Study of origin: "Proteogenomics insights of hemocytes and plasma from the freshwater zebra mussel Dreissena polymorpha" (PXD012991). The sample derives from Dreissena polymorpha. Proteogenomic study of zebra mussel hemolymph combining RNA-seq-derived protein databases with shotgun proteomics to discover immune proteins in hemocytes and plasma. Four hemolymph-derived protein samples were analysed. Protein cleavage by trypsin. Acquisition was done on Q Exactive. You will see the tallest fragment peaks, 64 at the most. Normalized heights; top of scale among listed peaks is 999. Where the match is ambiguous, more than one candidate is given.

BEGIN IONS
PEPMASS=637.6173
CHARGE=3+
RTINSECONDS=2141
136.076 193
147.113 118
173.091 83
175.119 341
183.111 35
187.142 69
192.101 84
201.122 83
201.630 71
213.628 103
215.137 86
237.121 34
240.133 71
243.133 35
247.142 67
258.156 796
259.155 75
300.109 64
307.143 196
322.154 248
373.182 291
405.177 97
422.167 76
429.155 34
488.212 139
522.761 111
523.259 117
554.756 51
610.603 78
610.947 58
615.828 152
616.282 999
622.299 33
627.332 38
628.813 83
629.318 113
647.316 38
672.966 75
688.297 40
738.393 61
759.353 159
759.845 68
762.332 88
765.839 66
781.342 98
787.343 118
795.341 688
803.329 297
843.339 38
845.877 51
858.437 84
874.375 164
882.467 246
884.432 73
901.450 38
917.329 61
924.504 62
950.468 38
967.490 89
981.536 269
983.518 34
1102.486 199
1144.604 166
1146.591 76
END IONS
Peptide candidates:
1. C[Carbamidomethyl]RELEDALDSERDM[Oxidation]R [90%]
Molecular formula: C73H123N25O31S2
Calculated mass: 1909.8258 Da
Mass error: +2.2 ppm
Bonds covered: 6 of 14
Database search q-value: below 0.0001
Source protein: Paramyosin (DPMN_112278, A0A9D4QQI0)
Protein's organism: Dreissena polymorpha
Residues whose order the peaks leave open: C1-E5, L8-D9, S10-D13
Marked peaks:
175.12  y1
258.16  y2-CH4SO
300.11  b2-NH3
322.15  y2
373.18  y3-CH4SO
405.18  y6^2+
429.16  b3-NH3
488.21  DSER internal
554.76  y9^2+
616.28  prec-CH4SO^3+
688.30  b5
795.34  b13^2+
803.33  b6
874.38  b7
1102.49  b9